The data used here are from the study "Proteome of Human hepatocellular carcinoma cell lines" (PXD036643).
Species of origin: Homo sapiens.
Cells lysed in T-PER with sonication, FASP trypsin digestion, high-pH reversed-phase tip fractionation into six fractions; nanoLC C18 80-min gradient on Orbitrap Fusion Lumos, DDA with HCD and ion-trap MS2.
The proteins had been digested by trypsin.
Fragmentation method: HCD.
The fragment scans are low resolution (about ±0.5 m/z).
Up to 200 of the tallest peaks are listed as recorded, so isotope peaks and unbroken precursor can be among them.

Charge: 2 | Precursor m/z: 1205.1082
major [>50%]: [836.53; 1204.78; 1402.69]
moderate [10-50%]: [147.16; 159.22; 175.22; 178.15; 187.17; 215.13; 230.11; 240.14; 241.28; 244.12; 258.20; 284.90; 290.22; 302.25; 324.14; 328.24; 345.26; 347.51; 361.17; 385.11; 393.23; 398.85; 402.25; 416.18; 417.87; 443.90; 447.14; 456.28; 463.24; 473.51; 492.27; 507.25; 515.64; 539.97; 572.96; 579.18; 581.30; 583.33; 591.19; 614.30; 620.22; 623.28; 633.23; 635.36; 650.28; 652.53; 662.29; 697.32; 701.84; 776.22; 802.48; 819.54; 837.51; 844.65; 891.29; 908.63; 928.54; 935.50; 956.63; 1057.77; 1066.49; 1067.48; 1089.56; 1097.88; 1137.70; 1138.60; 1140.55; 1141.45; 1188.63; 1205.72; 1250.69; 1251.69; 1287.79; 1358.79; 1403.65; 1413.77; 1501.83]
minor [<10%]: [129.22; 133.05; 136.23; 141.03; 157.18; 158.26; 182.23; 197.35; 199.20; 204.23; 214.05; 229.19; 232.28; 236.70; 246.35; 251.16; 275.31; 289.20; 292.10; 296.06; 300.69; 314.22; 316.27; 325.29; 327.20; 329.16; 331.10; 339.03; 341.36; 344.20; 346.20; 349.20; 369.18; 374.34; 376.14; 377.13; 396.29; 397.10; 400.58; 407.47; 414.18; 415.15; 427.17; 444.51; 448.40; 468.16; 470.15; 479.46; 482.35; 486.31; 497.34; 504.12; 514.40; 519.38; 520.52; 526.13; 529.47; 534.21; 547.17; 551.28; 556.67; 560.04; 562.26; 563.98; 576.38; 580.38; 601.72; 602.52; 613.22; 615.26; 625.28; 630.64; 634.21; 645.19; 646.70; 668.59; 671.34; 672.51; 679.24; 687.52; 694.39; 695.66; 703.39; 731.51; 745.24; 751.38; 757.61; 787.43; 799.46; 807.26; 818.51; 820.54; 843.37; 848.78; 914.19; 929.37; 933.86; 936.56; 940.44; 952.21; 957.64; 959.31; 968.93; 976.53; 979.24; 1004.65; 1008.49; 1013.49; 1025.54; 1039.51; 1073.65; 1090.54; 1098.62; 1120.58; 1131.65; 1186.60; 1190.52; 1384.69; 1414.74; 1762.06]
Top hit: TLLVRPYITTEDVC[+57.0215]QIC[+57.0215]AEK (confident, 99%)
Mods: carbamidomethylation on C14 and carbamidomethylation on C17 | Mass error: -2.5 ppm | Matched intensity: 19% | Cleavages seen: 12 of 19 | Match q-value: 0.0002 | From protein: Ras and Rab interactor 2 (RIN2, Q8WYP3) | Residues: 806-825
Peak identities:
y1+	147.16
y4+	507.25
y5+	620.22
b2+	215.13
b3+	328.24
b4+	427.17
b5+	583.33
b8+	956.63
b9+	1057.77
b11+	1287.79
b12+	1402.69
b13+	1501.83
y1-H2O+	129.22
y2-H2O+	258.20
b9-H2O+	1039.51
b10-H2O+	1140.55
b12-H2O+	1384.69
a2+	187.17
a6+	652.53
a8+	928.54
imm Y	136.23
b8+ M+1	957.64
b10-H2O+ M+1	1141.45
b12+ M+1	1403.65